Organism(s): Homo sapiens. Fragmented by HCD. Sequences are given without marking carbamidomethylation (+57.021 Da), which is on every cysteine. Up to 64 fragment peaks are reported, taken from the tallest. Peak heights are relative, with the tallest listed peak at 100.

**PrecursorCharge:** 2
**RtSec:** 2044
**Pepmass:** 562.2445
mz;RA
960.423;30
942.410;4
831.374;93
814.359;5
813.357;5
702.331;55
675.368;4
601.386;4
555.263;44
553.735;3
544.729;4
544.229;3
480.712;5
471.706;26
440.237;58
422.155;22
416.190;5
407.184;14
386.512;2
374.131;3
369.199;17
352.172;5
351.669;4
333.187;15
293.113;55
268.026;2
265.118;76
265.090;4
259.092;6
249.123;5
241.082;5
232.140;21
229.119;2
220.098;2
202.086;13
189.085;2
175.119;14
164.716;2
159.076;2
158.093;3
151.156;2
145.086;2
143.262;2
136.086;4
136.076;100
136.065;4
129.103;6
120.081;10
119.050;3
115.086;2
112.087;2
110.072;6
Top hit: YEEFDAHGR - 0.99
Modified residues: none
Formula: C49H66N14O17
Bond coverage: 8 of 8
Protein match: General transcription and DNA repair factor IIH helicase subunit XPD (ERCC2, P18074)
Protein positions: 158-166
Protein's organism: Homo sapiens
Precursor neutral mass: 1122.474 Da
Matched peaks:
imm Y 136.08
y7 831.37
a2 265.12
y4 440.24
y6 702.33
b2 293.11
y5 555.26
y8 960.42
y8-18(2+) 471.71
b3 422.16
y2 232.14
y3 369.20
y1 175.12
y7-18(2+) 407.18
imm F 120.08
imm H 110.07
internal EE 259.09
y7-18 isotope 814.36
y8(2+) 480.71
y7-18 813.36
y7(2+) 416.19
y3-17 352.17
internal EE-18 241.08
y6(2+) 351.67
y8-18 942.41
precursor-17(2+) 553.74
y1-17 158.09
imm R-17 112.09